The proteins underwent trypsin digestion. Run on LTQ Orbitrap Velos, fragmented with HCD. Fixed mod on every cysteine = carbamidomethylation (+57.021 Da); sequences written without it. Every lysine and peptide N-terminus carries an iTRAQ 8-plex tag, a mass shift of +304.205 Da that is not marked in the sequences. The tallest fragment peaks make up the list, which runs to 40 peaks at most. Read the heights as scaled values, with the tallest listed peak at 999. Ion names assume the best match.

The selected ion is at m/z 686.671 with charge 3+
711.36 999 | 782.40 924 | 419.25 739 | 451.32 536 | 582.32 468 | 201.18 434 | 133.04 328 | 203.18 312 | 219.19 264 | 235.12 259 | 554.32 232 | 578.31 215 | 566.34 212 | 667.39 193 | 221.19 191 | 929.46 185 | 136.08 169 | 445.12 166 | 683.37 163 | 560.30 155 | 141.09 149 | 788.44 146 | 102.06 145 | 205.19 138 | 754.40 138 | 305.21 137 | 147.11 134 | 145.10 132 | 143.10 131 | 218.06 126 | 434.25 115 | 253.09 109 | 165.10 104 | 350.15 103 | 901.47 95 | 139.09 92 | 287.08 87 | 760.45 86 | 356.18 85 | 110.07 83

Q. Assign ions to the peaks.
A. {"y1": 451.32, "y2": 566.34, "y3": 667.39, "b1": 419.25, "b2": 582.32, "b3": 711.36, "b4": 782.40, "b5": 929.46, "a2": 554.32, "a3": 683.37, "a4": 754.40, "a5": 901.47, "CG internal": 218.06, "immonium E": 102.06, "immonium C(cam)": 133.04, "immonium Y": 136.08, "intact tag": 305.21}

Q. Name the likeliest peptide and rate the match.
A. NYEAFCGSSATDK
Confidence in the match: firm, 99%